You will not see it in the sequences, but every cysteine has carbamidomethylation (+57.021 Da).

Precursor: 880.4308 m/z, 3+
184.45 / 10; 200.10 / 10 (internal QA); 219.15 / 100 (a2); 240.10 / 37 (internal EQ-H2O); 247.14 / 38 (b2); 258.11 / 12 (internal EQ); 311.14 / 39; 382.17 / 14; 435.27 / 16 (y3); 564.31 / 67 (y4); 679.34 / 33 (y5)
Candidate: FVEQAALGASGDVEAMRIDDEFLR
Estimated confidence: 60%
Neutral mass: 2638.271 Da

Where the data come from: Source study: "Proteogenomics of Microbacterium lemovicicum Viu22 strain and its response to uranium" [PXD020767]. Sample from Microbacterium sp. LEw-1055. Sample details: strain: Viu22. The protease here was trypsin. Spectra were acquired on Q Exactive HF.